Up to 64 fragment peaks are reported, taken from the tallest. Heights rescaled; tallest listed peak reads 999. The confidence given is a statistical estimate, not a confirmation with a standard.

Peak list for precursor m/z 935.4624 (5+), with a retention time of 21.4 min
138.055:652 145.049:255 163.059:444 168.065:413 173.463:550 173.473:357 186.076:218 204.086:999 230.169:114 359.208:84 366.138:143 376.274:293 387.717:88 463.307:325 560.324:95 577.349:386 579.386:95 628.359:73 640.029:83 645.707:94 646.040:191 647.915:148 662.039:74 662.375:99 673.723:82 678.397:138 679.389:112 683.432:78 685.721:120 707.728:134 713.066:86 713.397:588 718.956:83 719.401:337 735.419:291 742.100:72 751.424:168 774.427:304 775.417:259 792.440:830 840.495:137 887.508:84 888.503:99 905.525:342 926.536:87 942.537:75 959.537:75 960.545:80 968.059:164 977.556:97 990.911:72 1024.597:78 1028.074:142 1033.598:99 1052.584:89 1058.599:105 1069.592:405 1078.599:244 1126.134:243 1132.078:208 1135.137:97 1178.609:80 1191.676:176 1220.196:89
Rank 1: (tmt)-K(tmt)LSGVTIHAAN(HexNAc2Hex8)ETATILGGTNSK(tmt) [high]
Formula: C185[13C]12H333N34[15N]3O90
Error: -3.7 ppm
Cleavages seen: 13 of 22
From protein: Putative FAD binding protein (CTHT_0046740, G0S9Q6)
Observed mass: 4672.276 Da
Annotation:
138.055 652 ox HexNAc fragment
145.049 255 ?
163.059 444 ?
168.065 413 ox HexNAc-2H2O
173.463 550 ?
173.473 357 ?
186.076 218 ox HexNAc-H2O
204.086 999 ox HexNAc
230.169 114 tag ion
359.208 84 y(5)-18^2+
366.138 143 ox HexHexNAc
376.274 293 y(1)
387.717 88 y(6)-18^2+
463.307 325 y(2)
560.324 95 ?
577.349 386 y(3)
579.386 95 b(7)^2+
628.359 73 ?
640.029 83 ?
645.707 94 ?
646.040 191 ?
647.915 148 b(8)^2+
662.039 74 ?
662.375 99 ?
673.723 82 ?
678.397 138 y(4)
679.389 112 ?
683.432 78 b(9)^2+
685.721 120 ?
707.728 134 ?
713.066 86 ?
713.397 588 ?
718.956 83 b(10)^2+
719.401 337 ?
735.419 291 y(5)
742.100 72 ?
751.424 168 ?
774.427 304 y(6)-18
775.417 259 y(6)-17
792.440 830 y(6)
840.495 137 b(12)^2+
887.508 84 y(7)-18
888.503 99 y(7)-17
905.525 342 y(7)
926.536 87 b(14)^2+
942.537 75 ?
959.537 75 ?
960.545 80 ?
968.059 164 b(15)-18^2+
977.556 97 ?
990.911 72 Y0^3+
1024.597 78 b(16)-18^2+
1028.074 142 ?
1033.598 99 b(16)^2+
1052.584 89 ?
1058.599 105 Y1^3+
1069.592 405 ?
1078.599 244 ?
1126.134 243 ?
1132.078 208 ?
1135.137 97 ?
1178.609 80 ?
1191.676 176 ?
1220.196 89 ?

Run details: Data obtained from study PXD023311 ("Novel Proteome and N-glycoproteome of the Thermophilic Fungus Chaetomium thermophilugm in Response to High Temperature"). The sample is from Thermochaetoides thermophila. The sample: strain: CGMCC 3.17990; material: mycelium; medium: CCM medium; time: 3 days growth; temperature: 30, 50 and 55 °C mixed in one TMT set; fraction: 3. Enzyme: trypsin. Fragmentation: HCD; instrument: Q Exactive Plus.